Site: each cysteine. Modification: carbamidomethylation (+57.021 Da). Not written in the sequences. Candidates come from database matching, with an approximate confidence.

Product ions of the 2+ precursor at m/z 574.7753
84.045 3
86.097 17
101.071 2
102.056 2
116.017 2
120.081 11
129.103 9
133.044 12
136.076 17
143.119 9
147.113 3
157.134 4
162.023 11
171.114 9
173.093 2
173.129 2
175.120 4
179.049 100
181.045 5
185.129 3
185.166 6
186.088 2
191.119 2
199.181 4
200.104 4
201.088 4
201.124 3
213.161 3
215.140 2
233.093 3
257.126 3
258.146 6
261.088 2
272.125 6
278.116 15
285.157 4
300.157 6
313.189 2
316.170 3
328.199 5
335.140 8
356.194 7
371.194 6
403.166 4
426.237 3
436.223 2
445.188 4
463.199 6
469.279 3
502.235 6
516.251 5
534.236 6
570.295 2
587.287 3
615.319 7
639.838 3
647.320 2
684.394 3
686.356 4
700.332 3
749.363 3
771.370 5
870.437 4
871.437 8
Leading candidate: VAEAMLAQGVC
Est. probability: 0.99
Modifications: only the fixed ones; Elemental formula: C47H81N13O16S2; Calculated monoisotopic mass: 1147.5366 Da; Error: -0.5 ppm; Share of listed intensity explained: 67%; Cleavages seen: 9 of 10; Observed mass: 1147.536 Da; Order not shown by the fragments: V1-A2
Matched peaks: 179.049 y1; 278.116 y2; 335.140 y3; 463.199 y4; 534.236 y5; 647.320 y6; 171.114 b2; 300.157 b3; 371.194 b4; 502.235 b5; 615.319 b6; 686.356 b7; 871.437 b9; 445.188 y4-H2O; 143.119 a2; 157.134 int(LA-CO); 173.093 int(AE-CO); 185.129 int(LA); 186.088 int(QG); 200.104 int(AQ); 201.088 int(AE); 257.126 int(AQG); 272.125 int(AEA); 285.157 int(QGV); 313.189 int(LAQ); 316.170 int(AML); 356.194 int(AQGV); 403.166 int(AEAM); 84.045 immonium E-H2O; 86.097 immonium L/I; 101.071 immonium Q; 102.056 immonium E; 133.044 immonium C(cam)

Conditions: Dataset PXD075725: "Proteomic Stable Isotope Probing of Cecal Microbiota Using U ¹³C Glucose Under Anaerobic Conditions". Proteomic stable isotope probing was used to identify active members of mouse cecal microbiota that assimilate carbon from glucose. Cecal microbiota were incubated anaerobically in deoxygenated M9 medium with 100% U-13C glucose, and proteins were analysed by metaproteomics to measure 13C incorporation. Sample details: organism: mouse cecal microbiota; treatment: 100% U-13C glucose labelling; medium: deoxygenated M9 medium with 0.3 g/L sodium thioglycolate; setting: anaerobic incubation. Proteins were proteolysed with trypsin. The instrument in this experiment was Orbitrap Fusion Lumos; ions were fragmented by HCD.